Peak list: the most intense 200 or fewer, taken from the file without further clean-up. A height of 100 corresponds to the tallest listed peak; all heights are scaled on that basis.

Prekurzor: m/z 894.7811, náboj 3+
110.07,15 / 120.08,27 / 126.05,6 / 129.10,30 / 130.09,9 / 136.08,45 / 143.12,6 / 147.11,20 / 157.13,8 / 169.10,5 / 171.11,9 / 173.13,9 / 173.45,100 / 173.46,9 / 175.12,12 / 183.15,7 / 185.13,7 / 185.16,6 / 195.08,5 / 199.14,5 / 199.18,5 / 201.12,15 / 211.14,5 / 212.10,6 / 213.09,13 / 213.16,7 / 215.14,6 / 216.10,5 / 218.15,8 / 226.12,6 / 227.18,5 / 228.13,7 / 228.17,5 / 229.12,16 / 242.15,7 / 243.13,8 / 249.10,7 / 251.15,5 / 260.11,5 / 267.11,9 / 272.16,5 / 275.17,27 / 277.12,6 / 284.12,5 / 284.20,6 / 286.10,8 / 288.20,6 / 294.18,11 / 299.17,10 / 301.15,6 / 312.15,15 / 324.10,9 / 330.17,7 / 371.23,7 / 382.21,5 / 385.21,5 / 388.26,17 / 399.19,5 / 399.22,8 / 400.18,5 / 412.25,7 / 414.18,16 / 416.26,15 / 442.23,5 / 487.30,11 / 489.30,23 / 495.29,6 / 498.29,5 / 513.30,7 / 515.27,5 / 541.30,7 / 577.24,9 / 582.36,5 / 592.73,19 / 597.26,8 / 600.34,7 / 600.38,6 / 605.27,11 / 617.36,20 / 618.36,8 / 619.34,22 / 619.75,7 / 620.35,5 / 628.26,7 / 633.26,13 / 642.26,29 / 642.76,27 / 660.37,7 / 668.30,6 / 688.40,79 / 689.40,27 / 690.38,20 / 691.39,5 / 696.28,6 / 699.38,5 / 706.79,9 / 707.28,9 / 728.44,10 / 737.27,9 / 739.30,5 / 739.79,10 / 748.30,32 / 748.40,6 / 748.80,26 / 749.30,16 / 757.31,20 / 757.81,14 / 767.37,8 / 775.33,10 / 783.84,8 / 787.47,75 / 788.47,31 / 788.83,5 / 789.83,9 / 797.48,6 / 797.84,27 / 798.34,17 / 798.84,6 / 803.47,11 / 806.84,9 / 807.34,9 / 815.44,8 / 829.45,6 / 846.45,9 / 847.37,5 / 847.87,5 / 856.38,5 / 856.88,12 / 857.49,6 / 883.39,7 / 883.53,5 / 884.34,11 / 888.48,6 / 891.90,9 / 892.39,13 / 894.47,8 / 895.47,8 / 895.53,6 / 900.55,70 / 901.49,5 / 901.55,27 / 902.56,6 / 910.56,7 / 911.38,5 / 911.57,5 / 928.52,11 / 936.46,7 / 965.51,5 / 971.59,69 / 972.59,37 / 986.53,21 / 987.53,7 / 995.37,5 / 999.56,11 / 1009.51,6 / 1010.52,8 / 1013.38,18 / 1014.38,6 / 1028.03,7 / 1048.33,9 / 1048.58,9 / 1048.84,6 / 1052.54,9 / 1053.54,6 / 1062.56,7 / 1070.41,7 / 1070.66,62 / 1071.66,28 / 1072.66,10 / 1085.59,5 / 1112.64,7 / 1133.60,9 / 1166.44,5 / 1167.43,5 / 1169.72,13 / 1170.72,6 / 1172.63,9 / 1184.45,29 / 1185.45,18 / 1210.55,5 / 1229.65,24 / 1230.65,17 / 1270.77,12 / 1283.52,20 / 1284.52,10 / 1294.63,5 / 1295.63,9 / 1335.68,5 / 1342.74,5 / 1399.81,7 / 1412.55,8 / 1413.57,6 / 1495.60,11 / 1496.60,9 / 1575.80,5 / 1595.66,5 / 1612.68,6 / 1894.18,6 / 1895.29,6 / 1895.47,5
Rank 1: EHFYC[Carbamidomethyl]FEGNVETVVAIVAQTIGAK [99%]
Modified residues: carbamidomethylation on C5; Molecular formula: C121H184N30O37S; Calculated mass: 2681.3159 Da; Matched intensity: 63%; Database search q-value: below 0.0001; Order not shown by the fragments: E1-H2
Peak labels: 110.07 = Imm-H, 120.08 = Imm-F, 129.10 = y1-18, 130.09 = y1-17, 136.08 = Imm-Y, 143.12 = int(VA-28), 147.11 = y1, 157.13 = int(AI-28), 171.11 = int(VA), 185.13 = int(AI), 185.16 = int(IV-28), 199.14 = int(VV), 201.12 = y2-17, 213.16 = int(IV), 215.14 = int(TI), 218.15 = y2, 229.12 = int(VE), 242.15 = int(IGA), 249.10 = b2-18, 267.11 = b2, 272.16 = int(TIG), 275.17 = y3, 277.12 = int(FE), 284.20 = int(VAI), 299.17 = int(VAQ), 301.15 = int(AQT), 312.15 = int(VET-18), 324.10 = int(YC[Carbamidomethyl]), 330.17 = int(VET), 371.23 = y4-17, 388.26 = y4, 400.18 = int(EGNV), 412.25 = int(IVAQ), 414.18 = b3, 489.30 = y5, 577.24 = b4, 592.73 = b9^2, 600.34 = y6-17, 617.36 = y6, 618.36 = y6 isotope, 633.26 = b10-18^2, 642.26 = b10^2, 642.76 = b10^2 isotope, 688.40 = y7, 689.40 = y7 isotope, 706.79 = b11^2, 707.28 = b11^2 isotope, 737.27 = b5, 748.30 = b12-18^2, 748.80 = b12-18^2 isotope, 749.30 = b12-18^2 2nd isotope, 757.31 = b12^2, 757.81 = b12^2 isotope, 787.47 = y8, 788.47 = y8 isotope, 797.84 = b13-18^2, 798.34 = b13-18^2 isotope, 798.84 = b13-18^2 2nd isotope, 806.84 = b13^2, 807.34 = b13^2 isotope, 847.37 = b14-18^2, 847.87 = b14-18^2 isotope, 856.38 = b14^2, 883.53 = y9-17, 884.34 = b6, 891.90 = b15^2, 892.39 = b15^2 isotope, 900.55 = y9, 901.55 = y9 isotope, 902.56 = y9 2nd isotope, 971.59 = y10, 972.59 = y10 isotope, 995.37 = b7-18, 1013.38 = b7, 1014.38 = b7 isotope, 1070.41 = b8, 1070.66 = y11, 1071.66 = y11 isotope, 1072.66 = y11 2nd isotope, 1166.44 = b9-18, 1167.43 = b9-18 isotope, 1169.72 = y12, 1170.72 = y12 isotope, 1184.45 = b9, 1185.45 = b9 isotope, 1270.77 = y13, 1283.52 = b10, 1284.52 = b10 isotope, 1399.81 = y14, 1412.55 = b11, 1413.57 = b11 isotope, 1495.60 = b12-18, 1496.60 = b12-18 isotope, 1595.66 = b13-17, 1612.68 = b13

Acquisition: Organisms in this study: Sulfurospirillum multivorans and Sulfurospirillum cavolei NBRC 109482. Recorded for this sample: material: cells; extract: crude extract, short SDS gel cleanup. Peptides were produced with trypsin as the protease. Which instrument and fragmentation? Orbitrap Fusion and HCD.